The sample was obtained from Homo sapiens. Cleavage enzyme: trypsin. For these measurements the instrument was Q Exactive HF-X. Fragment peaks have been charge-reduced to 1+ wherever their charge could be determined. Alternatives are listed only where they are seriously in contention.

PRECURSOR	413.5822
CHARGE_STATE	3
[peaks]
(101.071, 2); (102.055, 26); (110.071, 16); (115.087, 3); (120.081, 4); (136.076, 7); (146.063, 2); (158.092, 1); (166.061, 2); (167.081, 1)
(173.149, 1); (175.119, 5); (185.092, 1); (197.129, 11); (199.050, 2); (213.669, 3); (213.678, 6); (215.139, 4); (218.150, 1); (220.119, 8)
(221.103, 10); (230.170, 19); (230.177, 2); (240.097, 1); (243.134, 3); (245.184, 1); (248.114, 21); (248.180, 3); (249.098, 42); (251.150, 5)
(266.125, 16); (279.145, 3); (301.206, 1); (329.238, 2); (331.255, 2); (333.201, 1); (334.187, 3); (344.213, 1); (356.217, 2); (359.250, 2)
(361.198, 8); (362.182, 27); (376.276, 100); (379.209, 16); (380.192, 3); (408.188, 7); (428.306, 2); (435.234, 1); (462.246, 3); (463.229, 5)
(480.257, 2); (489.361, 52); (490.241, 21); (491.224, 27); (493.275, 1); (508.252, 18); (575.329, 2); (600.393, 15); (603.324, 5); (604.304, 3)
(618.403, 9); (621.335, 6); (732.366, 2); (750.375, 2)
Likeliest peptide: QHLEIELK(tmt)
Confidence: 99%
Modifications: a TMT 6/10/11-plex tag on K8
Chemical formula: C53[13C]4H96N13[15N]O16
Precursor mass error: +1.2 ppm
Share of listed intensity explained: 82%
Source protein: Desmoplakin (DSP, P15924)
Fragment matches:
101.071 → a1
102.055 → Imm-E
110.071 → Imm-H
215.139 → internal LE-CO
230.170 → cleaved tag
243.134 → internal LE
245.184 → y2^2+
248.114 → b2-H2O
249.098 → b2-NH3
251.150 → internal HL
266.125 → b2
356.217 → internal LEI
359.250 → y1-NH3
361.198 → b3-H2O
362.182 → b3-NH3
376.276 → y1
379.209 → b3
380.192 → internal HLE
480.257 → a4
489.361 → y2
490.241 → b4-H2O
491.224 → b4-NH3
493.275 → internal HLEI
508.252 → b4
600.393 → y3-H2O
603.324 → b5-H2O
604.304 → b5-NH3
618.403 → y3
621.335 → b5
732.366 → b6-H2O
750.375 → b6